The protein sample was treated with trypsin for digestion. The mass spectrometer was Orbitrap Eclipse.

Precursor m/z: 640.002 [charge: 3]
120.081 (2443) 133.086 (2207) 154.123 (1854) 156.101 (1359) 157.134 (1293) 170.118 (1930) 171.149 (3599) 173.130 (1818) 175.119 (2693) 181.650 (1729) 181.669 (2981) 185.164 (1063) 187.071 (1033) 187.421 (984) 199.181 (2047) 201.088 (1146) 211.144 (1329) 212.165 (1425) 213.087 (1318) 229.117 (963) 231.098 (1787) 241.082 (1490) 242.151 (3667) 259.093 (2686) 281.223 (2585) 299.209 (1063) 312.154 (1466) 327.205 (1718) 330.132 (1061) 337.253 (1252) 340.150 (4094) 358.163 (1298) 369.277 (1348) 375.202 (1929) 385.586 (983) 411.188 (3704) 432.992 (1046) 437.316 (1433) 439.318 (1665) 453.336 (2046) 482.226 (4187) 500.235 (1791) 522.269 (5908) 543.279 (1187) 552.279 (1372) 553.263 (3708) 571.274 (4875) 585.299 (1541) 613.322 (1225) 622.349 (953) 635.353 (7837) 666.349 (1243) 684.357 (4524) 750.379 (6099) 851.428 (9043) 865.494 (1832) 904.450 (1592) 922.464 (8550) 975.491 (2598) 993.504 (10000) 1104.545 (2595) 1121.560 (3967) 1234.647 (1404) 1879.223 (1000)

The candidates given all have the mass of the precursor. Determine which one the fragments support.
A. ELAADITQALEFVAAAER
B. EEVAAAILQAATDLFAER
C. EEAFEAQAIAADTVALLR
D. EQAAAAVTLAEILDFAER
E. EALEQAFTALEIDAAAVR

EEVAAAILQAATDLFAER, listed as B. Counting the matched b and y ions gives 4 for A, 15 for B, 3 for C, 4 for D and 3 for E.

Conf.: very high, 99%
Fragment matches: 993.504 is y_9; 851.428 is y_7; 922.464 is y_8; 635.353 is y_5; 750.379 is y_6; 522.269 is y_4; 571.274 is b_6; 684.357 is b_7; 482.226 is b_5-H2O; 340.150 is b_3-H2O; 1121.560 is y_10; 553.263 is b_6-H2O; 411.188 is b_4-H2O; 242.151 is internal-LQ; 175.119 is y_1; 259.093 is b_2; 975.491 is y_9-H2O; 1104.545 is y_10-NH3; 120.081 is Imm-F; 375.202 is y_3; 500.235 is b_5; 231.098 is a_2; 327.205 is internal-AAAI; 904.450 is y_8-H2O; 241.082 is b_2-H2O; 1234.647 is y_11; 552.279 is y_10-H2O²⁺; 358.163 is b_3; 666.349 is b_7-H2O; 543.279 is a_6; 201.088 is internal-AE; 229.117 is internal-EV